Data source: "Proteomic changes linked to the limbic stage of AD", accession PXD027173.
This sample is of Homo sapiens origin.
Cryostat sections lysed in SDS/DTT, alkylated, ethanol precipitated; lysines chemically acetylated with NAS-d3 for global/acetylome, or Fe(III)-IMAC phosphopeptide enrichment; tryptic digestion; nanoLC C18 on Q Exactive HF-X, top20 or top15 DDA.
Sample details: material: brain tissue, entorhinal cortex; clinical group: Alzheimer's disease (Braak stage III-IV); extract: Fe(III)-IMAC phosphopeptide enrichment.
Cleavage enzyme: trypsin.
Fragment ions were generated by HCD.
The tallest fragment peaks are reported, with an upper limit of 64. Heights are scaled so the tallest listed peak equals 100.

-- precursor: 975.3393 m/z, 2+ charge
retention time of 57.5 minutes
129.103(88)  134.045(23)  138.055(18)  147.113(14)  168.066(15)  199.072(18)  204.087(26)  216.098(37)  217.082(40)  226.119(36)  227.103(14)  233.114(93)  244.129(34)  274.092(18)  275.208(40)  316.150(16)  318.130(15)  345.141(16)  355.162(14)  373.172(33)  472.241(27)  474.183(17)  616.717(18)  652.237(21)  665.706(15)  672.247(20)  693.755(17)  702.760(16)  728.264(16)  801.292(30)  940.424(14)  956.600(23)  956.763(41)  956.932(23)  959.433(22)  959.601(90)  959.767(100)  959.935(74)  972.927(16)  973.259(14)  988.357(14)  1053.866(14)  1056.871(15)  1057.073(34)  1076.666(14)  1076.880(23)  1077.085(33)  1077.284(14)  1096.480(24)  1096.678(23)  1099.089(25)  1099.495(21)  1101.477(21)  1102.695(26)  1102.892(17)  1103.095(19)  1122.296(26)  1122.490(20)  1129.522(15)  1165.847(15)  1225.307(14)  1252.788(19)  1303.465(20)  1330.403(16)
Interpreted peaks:
y1	134.045
b2-NH3	199.072
b2	216.098
y2	233.114
b3	345.141
b4	474.183
b6-H2O	672.247
b7-H2O	801.292
Call: SQEESEEGEEDAT(ph)SEVD - 45%; or SQEESEEGEEDATS(ph)EVD - 25%; or SQEES(ph)EEGEEDATSEVD - 15%
Positional isomers that this scan does not fully resolve.
Source protein: Secretogranin-1 (CHGB, P05060)
Species: Homo sapiens